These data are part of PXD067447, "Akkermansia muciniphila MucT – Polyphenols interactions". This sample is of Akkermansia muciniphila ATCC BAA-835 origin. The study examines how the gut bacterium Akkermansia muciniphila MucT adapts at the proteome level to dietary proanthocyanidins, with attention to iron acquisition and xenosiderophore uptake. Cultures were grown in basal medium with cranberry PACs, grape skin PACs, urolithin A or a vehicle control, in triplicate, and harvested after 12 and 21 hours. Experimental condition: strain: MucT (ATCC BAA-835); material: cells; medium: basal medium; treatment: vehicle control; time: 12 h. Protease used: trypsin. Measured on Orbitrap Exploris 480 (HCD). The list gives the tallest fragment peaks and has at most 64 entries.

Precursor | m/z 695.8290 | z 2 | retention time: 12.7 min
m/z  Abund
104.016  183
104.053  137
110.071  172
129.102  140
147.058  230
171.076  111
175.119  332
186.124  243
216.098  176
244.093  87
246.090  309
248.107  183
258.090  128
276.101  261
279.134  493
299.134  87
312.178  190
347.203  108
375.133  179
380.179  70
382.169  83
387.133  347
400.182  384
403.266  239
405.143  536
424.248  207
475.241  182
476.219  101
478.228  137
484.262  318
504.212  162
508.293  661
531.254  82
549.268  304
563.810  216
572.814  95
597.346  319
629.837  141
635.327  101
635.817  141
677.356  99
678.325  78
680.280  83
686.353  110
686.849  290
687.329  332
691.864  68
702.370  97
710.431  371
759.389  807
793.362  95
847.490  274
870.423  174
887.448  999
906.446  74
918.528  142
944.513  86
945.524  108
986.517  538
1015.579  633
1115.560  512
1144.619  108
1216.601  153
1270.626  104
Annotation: [(175.119, "y(1)+ +R"), (312.178, "y(2)+ +H"), (475.241, "y(3)+ +Y"), (702.370, "y(5)+ +NL"), (759.389, "y(6)+ +G"), (887.448, "y(7)+ +Q"), (986.517, "y(8)+ +V"), (1115.560, "y(9)+ +E"), (1216.601, "y(10)+ +T"), (276.101, "b(2)+ +C(+71.04)T"), (405.143, "b(3)+ +E"), (504.212, "b(4)+ +V"), (870.423, "y(7)-NH3+"), (258.090, "b(2)-H2O+"), (387.133, "b(3)-H2O+"), (147.058, "a(1)+"), (248.107, "a(2)+"), (476.219, "a(4)+"), (110.071, "imm(H)")]
Rank 1: C(+71.04)TEVQGNLYHR, probability 0.90
Modified residues: propionamide on C1
Theoretical neutral mass: 1389.6459 Da
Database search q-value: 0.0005
Taxon: Akkermansia muciniphila
Observed mass: 1389.643 Da
Order not shown by the fragments: N7-L8